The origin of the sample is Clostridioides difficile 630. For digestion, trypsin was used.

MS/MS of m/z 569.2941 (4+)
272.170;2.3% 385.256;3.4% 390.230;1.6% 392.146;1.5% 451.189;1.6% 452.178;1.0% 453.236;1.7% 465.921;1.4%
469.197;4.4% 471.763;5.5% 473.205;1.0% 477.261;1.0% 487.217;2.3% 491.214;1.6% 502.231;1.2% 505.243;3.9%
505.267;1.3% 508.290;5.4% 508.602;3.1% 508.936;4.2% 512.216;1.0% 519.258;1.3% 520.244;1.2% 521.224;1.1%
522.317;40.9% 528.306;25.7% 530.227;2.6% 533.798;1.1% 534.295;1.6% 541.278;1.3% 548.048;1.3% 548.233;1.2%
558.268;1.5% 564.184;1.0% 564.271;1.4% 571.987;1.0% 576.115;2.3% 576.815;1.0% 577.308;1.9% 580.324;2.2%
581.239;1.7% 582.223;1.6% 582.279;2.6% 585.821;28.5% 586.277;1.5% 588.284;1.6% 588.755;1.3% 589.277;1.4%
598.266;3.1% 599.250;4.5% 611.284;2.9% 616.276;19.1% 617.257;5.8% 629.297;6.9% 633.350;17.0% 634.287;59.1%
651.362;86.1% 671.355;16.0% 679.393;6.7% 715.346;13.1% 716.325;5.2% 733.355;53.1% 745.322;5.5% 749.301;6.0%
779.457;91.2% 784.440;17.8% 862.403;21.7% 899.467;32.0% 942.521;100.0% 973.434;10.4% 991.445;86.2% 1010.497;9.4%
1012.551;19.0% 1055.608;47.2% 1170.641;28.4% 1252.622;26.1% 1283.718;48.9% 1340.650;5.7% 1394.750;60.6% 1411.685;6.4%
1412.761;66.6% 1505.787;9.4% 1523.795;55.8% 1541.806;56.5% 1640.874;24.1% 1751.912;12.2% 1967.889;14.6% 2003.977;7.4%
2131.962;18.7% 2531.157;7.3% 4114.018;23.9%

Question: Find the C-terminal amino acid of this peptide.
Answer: R (arginine).

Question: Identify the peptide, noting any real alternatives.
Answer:
1. NKDFEVEEIDLYKEHIPR (prob. 99%)

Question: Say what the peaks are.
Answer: 272.170 y2, 385.256 y3, 522.317 y4, 651.362 y5, 779.457 y6, 390.230 y6++, 942.521 y7, 471.763 y7++, 1055.608 y8, 528.306 y8++, 1170.641 y9, 585.821 y9++, 1283.718 y10, 1412.761 y11, 1541.806 y12, 1640.874 y13, 505.243 b4, 634.287 b5, 733.355 b6, 862.403 b7, 991.445 b8, 633.350 y5-H2O, 576.815 y9-H2O++, 577.308 y9-NH3++, 1394.750 y11-H2O, 1523.795 y12-H2O, 1751.912 y14-H2O, 616.276 b5-H2O, 617.257 b5-NH3, 715.346 b6-H2O, 716.325 b6-NH3, 973.434 b8-H2O, 487.217 b8-H2O++, 392.146 int(DFE), 491.214 int(DFEV), 505.267 int(IDLY), 508.290 int(KEHI), 520.244 int(KDFE), 534.295 int(LYKE), 558.268 int(YKEH)

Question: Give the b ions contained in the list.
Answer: b4, b5, b6, b7 and b8.